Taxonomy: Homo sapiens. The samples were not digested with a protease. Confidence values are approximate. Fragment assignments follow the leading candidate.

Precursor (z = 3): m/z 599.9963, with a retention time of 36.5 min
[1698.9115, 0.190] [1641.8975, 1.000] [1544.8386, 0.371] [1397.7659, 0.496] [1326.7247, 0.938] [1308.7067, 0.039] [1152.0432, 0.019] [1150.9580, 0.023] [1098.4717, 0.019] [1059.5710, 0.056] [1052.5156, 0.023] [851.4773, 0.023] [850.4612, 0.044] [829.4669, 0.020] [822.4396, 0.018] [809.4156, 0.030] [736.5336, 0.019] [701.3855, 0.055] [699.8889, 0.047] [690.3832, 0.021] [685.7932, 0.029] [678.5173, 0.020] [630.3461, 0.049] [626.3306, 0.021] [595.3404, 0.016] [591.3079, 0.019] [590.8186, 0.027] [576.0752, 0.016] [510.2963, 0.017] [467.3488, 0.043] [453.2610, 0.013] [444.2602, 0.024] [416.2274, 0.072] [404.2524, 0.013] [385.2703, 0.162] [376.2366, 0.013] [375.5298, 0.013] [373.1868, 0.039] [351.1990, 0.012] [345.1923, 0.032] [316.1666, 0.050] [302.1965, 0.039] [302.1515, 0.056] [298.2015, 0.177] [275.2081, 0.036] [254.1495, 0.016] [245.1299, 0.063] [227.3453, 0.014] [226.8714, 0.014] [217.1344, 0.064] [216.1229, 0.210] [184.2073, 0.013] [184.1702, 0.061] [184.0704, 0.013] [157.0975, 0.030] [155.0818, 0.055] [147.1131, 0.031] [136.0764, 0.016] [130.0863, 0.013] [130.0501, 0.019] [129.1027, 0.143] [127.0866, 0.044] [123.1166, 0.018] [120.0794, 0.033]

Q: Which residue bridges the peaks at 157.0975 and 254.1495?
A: The gap is 97.0520, which matches proline (P), residue mass 97.0528.

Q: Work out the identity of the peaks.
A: y1 +K (147.11) | y2 +K (275.21) | y3 +E (404.25) | y5 +PE (630.35) | y6 +A (701.39) | y6^2 (351.20) | y9 +TEK (1059.57) | y12 +PGI (1326.72) | y13 +A (1397.77) | y14 +F (1544.84) | y15 +P (1641.90) | y16 +G (1698.91) | b2 +VG (157.10) | b3 +P (254.15) | b7 (626.33) | y1-NH3 (130.09) | y12-H2O (1308.71) | y13-H2O^2 (690.38) | a2 (129.10) | internal GP-CO (127.09) | internal GP (155.08) | internal PF-CO (217.13) | internal PF (245.13) | internal GPF (302.15) | internal PFA (316.17) | internal GPFA (373.19) | immonium F (120.08)

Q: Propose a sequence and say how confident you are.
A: VGPFAPGITEKAPEEKK (firm, 99%)